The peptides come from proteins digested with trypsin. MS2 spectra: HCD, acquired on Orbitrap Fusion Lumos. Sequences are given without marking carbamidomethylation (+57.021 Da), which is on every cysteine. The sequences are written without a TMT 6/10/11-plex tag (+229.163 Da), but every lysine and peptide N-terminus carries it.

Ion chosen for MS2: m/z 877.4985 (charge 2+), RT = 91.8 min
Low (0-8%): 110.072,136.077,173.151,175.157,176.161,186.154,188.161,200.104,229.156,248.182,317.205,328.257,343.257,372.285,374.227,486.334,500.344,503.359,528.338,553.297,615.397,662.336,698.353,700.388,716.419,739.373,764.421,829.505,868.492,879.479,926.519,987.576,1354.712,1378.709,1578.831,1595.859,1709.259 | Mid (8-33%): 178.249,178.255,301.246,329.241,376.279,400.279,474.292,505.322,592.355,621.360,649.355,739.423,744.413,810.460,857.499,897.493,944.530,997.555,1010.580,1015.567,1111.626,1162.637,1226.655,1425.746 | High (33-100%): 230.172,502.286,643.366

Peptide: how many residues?
It has 12 residues.

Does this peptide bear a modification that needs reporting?
No.

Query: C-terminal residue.
Lysine (K)

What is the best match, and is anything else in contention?
VAQDTLSAFSEK - 99%

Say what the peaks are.
intact tag at 230.17 | b4 at 643.37 | b1 at 329.24 | y6 at 897.49 | a1 at 301.25 | y1 at 376.28 | b5 at 744.41 | y8 at 1111.63 | b2 at 400.28 | y3 at 592.36 | b7 at 944.53 | y4 at 739.42 | b6 at 857.50 | y2 at 505.32 | b9 at 1162.64 | y11 at 1425.75 | y5 at 810.46 | b8 at 1015.57 | y7 at 1010.58 | b8-H2O at 997.56 | y9 at 1226.66 | b3 at 528.34 | b7-H2O at 926.52 | a6 at 829.51 | y10 at 1354.71 | a2 at 372.29 | y6-H2O at 879.48 | a5 at 716.42 | a3 at 500.34 | precursor-H2O^2+ at 868.49 | a8 at 987.58 | b11 at 1378.71 | int AQ at 200.10